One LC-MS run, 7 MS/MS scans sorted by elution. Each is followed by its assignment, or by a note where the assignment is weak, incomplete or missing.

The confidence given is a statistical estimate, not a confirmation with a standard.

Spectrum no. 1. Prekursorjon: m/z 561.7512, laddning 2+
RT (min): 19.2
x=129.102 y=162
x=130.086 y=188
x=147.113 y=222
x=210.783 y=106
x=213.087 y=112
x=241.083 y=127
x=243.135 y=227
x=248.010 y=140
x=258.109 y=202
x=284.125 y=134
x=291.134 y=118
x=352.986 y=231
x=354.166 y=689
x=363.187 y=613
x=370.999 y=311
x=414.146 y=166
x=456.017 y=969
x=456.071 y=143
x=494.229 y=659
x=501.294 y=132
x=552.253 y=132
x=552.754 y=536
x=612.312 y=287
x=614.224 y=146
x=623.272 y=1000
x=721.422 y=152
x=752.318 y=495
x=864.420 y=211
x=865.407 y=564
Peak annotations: 147.113 [y1 +K], 363.187 [y3 +SE], 494.229 [y4 +M], 623.272 [y5 +E], 752.318 [y6 +Q(deam)], 865.407 [y7 +L], 258.109 [b2 +QE], 129.102 [y1-H2O], 130.086 [y1-NH3], 241.083 [b2-NH3], 354.166 [b3-NH3], 552.754 [parent-H2O(2+)], 243.135 [int(EL)]
Candidate: QELQ(deam)EMSEK
Estimated probability: 99%
Lower-ranked matches: -
Mass error: -2.9 ppm
Explained intensity: 62%
Residues whose order the peaks leave open: Q1-E2, S7-E8

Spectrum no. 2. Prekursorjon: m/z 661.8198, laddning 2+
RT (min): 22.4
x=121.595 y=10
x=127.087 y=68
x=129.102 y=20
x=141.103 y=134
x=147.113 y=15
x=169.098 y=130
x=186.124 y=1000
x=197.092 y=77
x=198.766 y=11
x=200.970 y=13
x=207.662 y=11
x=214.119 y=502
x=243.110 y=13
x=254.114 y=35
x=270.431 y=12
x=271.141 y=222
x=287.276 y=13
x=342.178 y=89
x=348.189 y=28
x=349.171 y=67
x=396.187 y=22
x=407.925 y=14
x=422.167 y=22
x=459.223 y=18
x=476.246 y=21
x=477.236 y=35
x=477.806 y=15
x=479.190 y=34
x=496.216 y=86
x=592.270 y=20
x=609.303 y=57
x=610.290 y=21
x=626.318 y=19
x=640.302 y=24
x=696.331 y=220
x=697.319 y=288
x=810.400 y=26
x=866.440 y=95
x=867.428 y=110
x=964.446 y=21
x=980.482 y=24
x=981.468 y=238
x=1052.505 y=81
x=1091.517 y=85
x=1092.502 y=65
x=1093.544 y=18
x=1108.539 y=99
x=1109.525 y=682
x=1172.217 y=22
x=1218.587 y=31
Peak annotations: 147.113 [y1 +K], 349.171 [y3 +SN(deam)], 477.236 [y4 +Q], 640.302 [y5 +Y], 697.319 [y6 +G], 810.400 [y7 +I], 867.428 [y8 +G], 981.468 [y9 +N], 1052.505 [y10 +A], 1109.525 [y11 +G], 214.119 [b2 +NV], 271.141 [b3 +G], 342.178 [b4 +A], 129.102 [y1-H2O], 459.223 [y4-H2O], 964.446 [y9-NH3], 1091.517 [y11-H2O], 1092.502 [y11-NH3], 197.092 [b2-NH3], 254.114 [b3-NH3], 496.216 [b6-NH3], 609.303 [b7-NH3], 186.124 [a2], 243.110 [int(GAN)]
Candidate: NVGANGIGYQSN(deam)K
Estimated probability: 60%
Lower-ranked matches: NVGANGIGYQ(deam)SNK [35%]

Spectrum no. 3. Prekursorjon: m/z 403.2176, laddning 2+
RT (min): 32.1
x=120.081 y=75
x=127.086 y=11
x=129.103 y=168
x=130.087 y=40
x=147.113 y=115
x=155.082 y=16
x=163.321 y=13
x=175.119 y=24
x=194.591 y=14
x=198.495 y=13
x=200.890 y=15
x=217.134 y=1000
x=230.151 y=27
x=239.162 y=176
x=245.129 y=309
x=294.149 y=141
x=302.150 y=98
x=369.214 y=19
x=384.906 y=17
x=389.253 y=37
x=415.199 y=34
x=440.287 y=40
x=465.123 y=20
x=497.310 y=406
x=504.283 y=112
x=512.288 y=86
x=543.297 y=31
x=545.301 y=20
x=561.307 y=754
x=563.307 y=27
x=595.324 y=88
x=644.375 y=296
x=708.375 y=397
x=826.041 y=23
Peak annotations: 147.113 [y1 +K], 294.149 [y2 +M(ox)], 504.283 [y4 +PL], 561.307 [y5 +G], 708.375 [y6 +F], 245.129 [b2 +PF], 302.150 [b3 +G], 512.288 [b5 +PL], 129.103 [y1-H2O], 130.087 [y1-NH3], 230.151 [y2-CH4SO], 440.287 [y4-CH4SO], 497.310 [y5-CH4SO], 644.375 [y6-CH4SO], 595.324 [b6-CH4SO], 217.134 [a2], 127.086 [int(GP-CO)], 155.082 [int(GP)], 415.199 [int(GPLM(ox))], 120.081 [Imm-F]
Candidate: PFGPLM(ox)K
Estimated probability: 50%
Lower-ranked matches: PFGPIM(ox)K [50%]

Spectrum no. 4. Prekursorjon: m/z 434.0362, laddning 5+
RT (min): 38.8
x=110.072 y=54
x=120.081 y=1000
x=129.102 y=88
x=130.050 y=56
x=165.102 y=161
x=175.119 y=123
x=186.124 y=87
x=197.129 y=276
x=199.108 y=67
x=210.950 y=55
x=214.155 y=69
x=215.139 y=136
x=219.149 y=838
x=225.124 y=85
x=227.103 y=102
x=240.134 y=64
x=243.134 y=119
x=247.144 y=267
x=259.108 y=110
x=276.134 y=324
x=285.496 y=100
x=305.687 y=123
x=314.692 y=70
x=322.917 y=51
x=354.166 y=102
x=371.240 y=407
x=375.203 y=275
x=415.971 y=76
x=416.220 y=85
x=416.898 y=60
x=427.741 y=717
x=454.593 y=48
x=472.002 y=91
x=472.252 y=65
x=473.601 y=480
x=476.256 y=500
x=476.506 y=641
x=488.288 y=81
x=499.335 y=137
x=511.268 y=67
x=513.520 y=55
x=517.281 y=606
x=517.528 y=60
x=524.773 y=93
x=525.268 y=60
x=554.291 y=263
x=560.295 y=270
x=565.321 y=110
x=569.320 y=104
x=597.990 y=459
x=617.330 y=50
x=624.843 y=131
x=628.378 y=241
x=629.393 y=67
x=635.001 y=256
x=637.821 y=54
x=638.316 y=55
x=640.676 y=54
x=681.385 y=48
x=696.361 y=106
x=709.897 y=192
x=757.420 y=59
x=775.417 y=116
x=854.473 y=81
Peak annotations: 175.119 [y1 +R], 371.240 [y3 +PV], 186.124 [y3(2+)], 499.335 [y4 +K], 628.378 [y5 +E], 314.692 [y5(2+)], 757.420 [y6 +E], 854.473 [y7 +P], 427.741 [y7(2+)], 285.496 [y7(3+)], 624.843 [y10(2+) +TRH], 416.898 [y10(3+)], 681.385 [y11(2+) +L], 454.593 [y11(3+)], 709.897 [y12(2+) +G], 473.601 [y12(3+)], 775.417 [y13(2+) +M], 517.281 [y13(3+)], 560.295 [y14(3+) +E], 597.990 [y15(3+) +L], 640.676 [y16(3+) +Q], 247.144 [b2 +VF], 375.203 [b3 +Q], 488.288 [b4 +L], 617.330 [b5 +E], 305.687 [y5-H2O(2+)], 565.321 [y9-H2O(2+)], 696.361 [b12-H2O(2+)], 219.149 [a2], 197.129 [int(PV)], 199.108 [int(PE-CO)], 215.139 [int(LT)], 225.124 [int(LE-H2O)], 227.103 [int(PE)], 243.134 [int(LE)], 276.134 [int(FQ)], 110.072 [Imm-H], 120.081 [Imm-F]
Candidate: VFQLEMGLTRHPEEKPVR
Estimated probability: 99%
Lower-ranked matches: -
Mass error: +1.4 ppm
Explained intensity: 72%
Residues whose order the peaks leave open: V1-F2, T9-H11, P16-V17

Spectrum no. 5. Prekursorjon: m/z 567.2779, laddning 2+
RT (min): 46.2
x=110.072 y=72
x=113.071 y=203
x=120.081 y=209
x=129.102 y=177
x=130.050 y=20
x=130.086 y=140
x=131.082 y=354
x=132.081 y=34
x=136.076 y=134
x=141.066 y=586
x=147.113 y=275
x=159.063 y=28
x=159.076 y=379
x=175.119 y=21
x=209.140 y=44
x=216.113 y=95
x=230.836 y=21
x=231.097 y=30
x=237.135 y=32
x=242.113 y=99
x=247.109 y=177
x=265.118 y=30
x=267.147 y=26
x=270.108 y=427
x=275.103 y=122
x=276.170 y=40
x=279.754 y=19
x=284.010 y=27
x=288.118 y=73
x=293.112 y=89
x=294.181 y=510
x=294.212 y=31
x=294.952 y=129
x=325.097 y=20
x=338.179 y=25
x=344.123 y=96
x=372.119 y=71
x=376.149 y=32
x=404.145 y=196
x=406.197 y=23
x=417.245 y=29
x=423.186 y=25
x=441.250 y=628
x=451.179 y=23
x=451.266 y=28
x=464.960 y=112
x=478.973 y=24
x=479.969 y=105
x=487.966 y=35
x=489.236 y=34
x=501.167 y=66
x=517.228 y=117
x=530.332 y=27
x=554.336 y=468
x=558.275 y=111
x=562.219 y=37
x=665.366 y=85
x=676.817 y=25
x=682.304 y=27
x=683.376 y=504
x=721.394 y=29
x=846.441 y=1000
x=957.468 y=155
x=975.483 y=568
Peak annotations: 147.113 [y1 +K], 294.181 [y2 +F], 441.250 [y3 +F], 554.336 [y4 +L], 683.376 [y5 +E], 846.441 [y6 +Y], 975.483 [y7 +Q(deam)], 159.076 [b2 +GT], 288.118 [b3 +Q(deam)], 451.179 [b4 +Y], 129.102 [y1-H2O], 130.086 [y1-NH3], 276.170 [y2-H2O], 665.366 [y5-H2O], 957.468 [y7-H2O], 141.066 [b2-H2O], 270.108 [b3-H2O], 562.219 [b5-H2O], 131.082 [a2], 423.186 [a4], 558.275 [parent-H2O(2+)], 231.097 [int(TQ(deam))], 265.118 [int(Q(deam)Y-CO)], 293.112 [int(Q(deam)Y)], 406.197 [int(YEL)], 120.081 [Imm-F], 136.076 [Imm-Y]
Candidate: GTQ(deam)YELFFK
Estimated probability: 99%
Lower-ranked matches: -
Mass error: -2.5 ppm
Explained intensity: 76%
Residues whose order the peaks leave open: G1-T2

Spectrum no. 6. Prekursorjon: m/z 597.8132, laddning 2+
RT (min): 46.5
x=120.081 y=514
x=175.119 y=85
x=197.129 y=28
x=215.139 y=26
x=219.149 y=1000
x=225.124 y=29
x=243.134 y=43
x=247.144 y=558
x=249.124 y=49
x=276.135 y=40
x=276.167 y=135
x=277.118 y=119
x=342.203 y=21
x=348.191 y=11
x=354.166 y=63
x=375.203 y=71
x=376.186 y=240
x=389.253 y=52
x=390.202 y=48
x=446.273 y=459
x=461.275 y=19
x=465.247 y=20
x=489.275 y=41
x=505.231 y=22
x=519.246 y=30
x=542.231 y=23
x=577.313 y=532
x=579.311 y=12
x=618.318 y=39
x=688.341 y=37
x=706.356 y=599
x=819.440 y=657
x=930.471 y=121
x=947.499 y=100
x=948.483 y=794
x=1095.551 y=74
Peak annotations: 175.119 [y1 +R], 276.167 [y2 +T], 389.253 [y3 +L], 446.273 [y4 +G], 577.313 [y5 +M], 706.356 [y6 +E], 819.440 [y7 +L], 948.483 [y8 +Q(deam)], 1095.551 [y9 +F], 247.144 [b2 +VF], 376.186 [b3 +Q(deam)], 489.275 [b4 +L], 618.318 [b5 +E], 688.341 [y6-H2O], 930.471 [y8-H2O], 219.149 [a2], 348.191 [a3], 461.275 [a4], 197.129 [int(LT-H2O)], 215.139 [int(LT)], 243.134 [int(Q(deam)L)], 249.124 [int(FQ(deam)-CO)], 277.118 [int(FQ(deam))], 390.202 [int(FQ(deam)L)], 519.246 [int(FQ(deam)LE)], 120.081 [Imm-F]
Candidate: VFQ(deam)LEMGLTR
Estimated probability: 99%
Lower-ranked matches: -
Mass error: +0.3 ppm
Explained intensity: 94%
Residues whose order the peaks leave open: none

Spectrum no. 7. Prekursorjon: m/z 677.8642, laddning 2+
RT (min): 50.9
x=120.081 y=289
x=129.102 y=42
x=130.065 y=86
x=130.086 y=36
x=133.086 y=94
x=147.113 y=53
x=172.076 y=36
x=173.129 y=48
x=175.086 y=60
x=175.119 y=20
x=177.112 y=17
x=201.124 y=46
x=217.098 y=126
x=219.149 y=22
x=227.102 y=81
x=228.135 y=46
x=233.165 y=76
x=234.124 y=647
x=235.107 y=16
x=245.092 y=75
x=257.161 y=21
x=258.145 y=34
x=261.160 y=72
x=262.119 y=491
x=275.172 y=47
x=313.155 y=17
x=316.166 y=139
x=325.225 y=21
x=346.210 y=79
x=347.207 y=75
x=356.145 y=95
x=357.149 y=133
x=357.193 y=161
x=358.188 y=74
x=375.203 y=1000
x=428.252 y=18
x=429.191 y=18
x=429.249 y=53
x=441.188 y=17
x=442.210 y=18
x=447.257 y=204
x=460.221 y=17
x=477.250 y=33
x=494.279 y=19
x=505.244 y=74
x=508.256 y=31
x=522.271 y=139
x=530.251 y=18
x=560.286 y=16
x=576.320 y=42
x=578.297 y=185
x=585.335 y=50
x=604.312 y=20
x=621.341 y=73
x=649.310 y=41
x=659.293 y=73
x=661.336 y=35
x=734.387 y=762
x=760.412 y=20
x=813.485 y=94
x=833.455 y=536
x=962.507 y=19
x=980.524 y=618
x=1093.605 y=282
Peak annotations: 147.113 [y1 +K], 275.172 [y2 +Q], 346.210 [y3 +A], 447.257 [y4 +T], 578.297 [y5 +M], 734.387 [y7 +GV], 833.455 [y8 +V], 980.524 [y9 +F], 1093.605 [y10 +L], 262.119 [b2 +NF], 375.203 [b3 +L], 522.271 [b4 +F], 621.341 [b5 +V], 129.102 [y1-H2O], 130.086 [y1-NH3], 257.161 [y2-H2O], 258.145 [y2-NH3], 429.249 [y4-H2O], 560.286 [y5-H2O], 962.507 [y9-H2O], 245.092 [b2-NH3], 357.193 [b3-H2O], 505.244 [b4-NH3], 604.312 [b5-NH3], 661.336 [b6-NH3], 234.124 [a2], 347.207 [a3], 494.279 [a4], 233.165 [int(FL-CO)], 261.160 [int(FL)], 120.081 [Imm-F]
Candidate: NFLFVGVMTAQK
Estimated probability: 99%
Lower-ranked matches: -
Mass error: +1.7 ppm
Explained intensity: 79%
Residues whose order the peaks leave open: N1-F2, G6-V7

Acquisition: The sample material stems from Homo sapiens. Protein digestion was performed with trypsin. Precursors were fragmented using HCD.